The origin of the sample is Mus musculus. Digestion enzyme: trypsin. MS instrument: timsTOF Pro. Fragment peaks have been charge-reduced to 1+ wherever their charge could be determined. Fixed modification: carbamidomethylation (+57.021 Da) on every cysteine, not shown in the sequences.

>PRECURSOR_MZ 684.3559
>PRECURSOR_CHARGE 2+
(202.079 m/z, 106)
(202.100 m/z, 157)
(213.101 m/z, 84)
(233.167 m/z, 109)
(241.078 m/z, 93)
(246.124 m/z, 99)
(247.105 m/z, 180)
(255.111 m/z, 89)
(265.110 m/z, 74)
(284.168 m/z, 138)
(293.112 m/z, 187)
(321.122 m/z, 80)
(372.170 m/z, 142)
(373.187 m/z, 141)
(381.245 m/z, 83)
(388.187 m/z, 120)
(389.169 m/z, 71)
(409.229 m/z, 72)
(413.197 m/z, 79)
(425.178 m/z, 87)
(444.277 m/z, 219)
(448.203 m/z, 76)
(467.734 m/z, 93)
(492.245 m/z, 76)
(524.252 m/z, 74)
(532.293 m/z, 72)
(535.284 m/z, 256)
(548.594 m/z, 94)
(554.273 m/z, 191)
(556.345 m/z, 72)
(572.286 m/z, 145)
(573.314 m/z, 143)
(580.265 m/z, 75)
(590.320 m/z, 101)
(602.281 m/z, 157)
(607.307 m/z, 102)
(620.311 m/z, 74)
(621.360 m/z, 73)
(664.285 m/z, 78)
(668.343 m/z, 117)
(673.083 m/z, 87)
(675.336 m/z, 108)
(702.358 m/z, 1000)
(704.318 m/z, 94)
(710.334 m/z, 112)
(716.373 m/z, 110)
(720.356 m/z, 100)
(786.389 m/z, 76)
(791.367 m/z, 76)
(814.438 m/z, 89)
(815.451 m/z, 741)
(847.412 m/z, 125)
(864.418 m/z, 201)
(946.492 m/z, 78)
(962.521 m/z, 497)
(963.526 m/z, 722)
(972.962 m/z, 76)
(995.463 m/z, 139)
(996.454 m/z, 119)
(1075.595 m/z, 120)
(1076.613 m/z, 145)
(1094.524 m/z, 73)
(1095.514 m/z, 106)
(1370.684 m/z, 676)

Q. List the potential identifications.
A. EYIFIEETVPK - 0.99

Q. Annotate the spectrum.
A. 293.112 = b2+, 388.187 = b3-H2O+, 444.277 = y4+, 573.314 = y5+, 675.336 = prec-H2O++, 702.358 = y6+, 815.451 = y7+, 962.521 = y8+, 1075.595 = y9+

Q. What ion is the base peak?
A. Identity of m/z 702.358: y6+ - the last 6 residues (EETVPK), charge 1+.

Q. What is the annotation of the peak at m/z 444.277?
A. The ion at m/z 444.277 is y4+, corresponding to the last 4 residues (TVPK), charge 1+.

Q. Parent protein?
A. Alpha-2-macroglobulin-like protein 1 (A2ml1, Q3UU35), residues 1050 to 1060.